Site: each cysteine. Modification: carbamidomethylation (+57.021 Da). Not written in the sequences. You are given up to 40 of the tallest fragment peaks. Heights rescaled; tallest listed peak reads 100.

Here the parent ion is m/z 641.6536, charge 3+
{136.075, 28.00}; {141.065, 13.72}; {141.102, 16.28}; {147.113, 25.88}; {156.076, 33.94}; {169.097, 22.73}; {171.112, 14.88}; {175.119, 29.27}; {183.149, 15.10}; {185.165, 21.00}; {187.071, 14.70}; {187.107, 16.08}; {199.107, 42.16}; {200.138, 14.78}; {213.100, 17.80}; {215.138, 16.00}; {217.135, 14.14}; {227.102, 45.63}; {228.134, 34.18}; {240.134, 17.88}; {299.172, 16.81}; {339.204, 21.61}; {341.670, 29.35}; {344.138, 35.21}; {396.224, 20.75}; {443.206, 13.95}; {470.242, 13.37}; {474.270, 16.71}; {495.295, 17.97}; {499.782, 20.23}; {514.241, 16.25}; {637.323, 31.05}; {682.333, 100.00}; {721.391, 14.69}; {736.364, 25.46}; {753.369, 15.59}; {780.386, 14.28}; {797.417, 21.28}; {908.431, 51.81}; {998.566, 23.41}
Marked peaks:
- 156.076: y1
- 213.100: y2
- 344.138: y3
- 443.206: y4
- 514.241: y5
- 682.333: y7
- 341.670: y7++
- 908.431: y9
- 228.134: b2
- 299.172: b3
- 797.417: b8
- 780.386: b8-NH3
- 200.138: a2
- 141.102: int AP-CO
- 169.097: int AP
- 171.112: int AV
- 199.107: int PE-CO
- 227.102: int PE
- 240.134: int PAA
- 339.204: int PAAV
- 470.242: int PAAVM
Likeliest peptide: VQALNDVGFAPEPAAVMGH, very high, 99%
PTMs: none
Molecular formula: C85H131N23O26S
Theoretical neutral mass: 1921.9356 Da
Backbone bonds with an ion: 10 of 18
Taxon: Mus musculus
Precursor neutral mass: 1921.939 Da

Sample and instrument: Material from Mus musculus was analysed. The proteins were cleaved with trypsin. These are HCD spectra acquired on Q Exactive Plus.